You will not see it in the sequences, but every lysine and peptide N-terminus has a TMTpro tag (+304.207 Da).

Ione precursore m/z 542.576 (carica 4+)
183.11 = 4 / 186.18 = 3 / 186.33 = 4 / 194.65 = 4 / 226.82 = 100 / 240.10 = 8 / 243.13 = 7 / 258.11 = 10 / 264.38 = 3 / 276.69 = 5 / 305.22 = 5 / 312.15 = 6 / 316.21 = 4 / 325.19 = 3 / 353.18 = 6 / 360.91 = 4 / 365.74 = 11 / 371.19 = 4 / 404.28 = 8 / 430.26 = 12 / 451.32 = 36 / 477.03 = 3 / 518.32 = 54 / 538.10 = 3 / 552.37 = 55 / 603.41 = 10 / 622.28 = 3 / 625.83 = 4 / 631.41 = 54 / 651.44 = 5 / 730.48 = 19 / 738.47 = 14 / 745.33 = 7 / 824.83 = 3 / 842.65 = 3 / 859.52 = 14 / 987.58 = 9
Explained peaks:
451.32  y1
552.37  y2
276.69  y2++
651.44  y3
738.47  y4
404.28  b1
518.32  b2
631.41  b3
730.48  b4
859.52  b5
987.58  b6
603.41  a3
240.10  int. EQ-H2O
243.13  int. LE
258.11  int. EQ
353.18  int. EQL-H2O
371.19  int. EQL
305.22  tag ion
Peptide candidates:
  VNLVEQLESLSVTK (almost certain)
Matched intensity: 63% | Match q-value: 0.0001 | Observed mass: 2166.275 Da

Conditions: The peptides result from digestion with trypsin. The experiment used Orbitrap Fusion Lumos as its mass spectrometer.